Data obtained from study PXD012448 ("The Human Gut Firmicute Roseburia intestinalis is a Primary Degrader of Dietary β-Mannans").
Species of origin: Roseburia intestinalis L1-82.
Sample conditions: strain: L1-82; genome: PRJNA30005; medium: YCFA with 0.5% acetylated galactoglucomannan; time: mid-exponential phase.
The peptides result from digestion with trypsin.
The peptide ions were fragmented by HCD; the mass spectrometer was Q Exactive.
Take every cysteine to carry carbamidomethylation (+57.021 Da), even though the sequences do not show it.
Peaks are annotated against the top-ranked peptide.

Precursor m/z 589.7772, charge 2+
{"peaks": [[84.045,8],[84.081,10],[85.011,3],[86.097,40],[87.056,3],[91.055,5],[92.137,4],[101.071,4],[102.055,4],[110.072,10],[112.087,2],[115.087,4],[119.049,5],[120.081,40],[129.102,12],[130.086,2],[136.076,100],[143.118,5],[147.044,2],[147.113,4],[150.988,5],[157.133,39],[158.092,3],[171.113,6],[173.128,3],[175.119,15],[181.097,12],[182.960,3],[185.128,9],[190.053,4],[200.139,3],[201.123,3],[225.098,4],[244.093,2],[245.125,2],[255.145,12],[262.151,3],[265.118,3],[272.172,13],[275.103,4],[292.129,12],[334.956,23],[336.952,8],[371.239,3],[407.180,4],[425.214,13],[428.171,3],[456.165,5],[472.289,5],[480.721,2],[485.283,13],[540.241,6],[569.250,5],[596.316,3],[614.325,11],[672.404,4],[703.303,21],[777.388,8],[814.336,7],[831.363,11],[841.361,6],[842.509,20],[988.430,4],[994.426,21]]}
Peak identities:
mz,ion
175.119,y1
262.151,y2
425.214,y3
540.241,y4
703.303,y5
831.363,y6
994.426,y7
185.128,b2
158.092,y1-NH3
245.125,y2-NH3
814.336,y6-NH3
407.180,y6-H2O(2+)
157.133,a2
292.129,internal YQ
84.045,Imm-Q-NH3
86.097,Imm-L/I
101.071,Imm-Q
112.087,Imm-R-NH3
136.076,Imm-Y
Best match: AIYQYDYSR, 0.99
Modifications: none; Molecular formula: C54H75N13O17; Calculated monoisotopic mass: 1177.5404 Da; Mass error: -0.5 ppm; Share of listed intensity explained: 51%; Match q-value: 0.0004; From protein: D-ribitol-5-phosphate phosphatase (RIL182_01634, C7G7Z5); Order taken from the database: A1-I2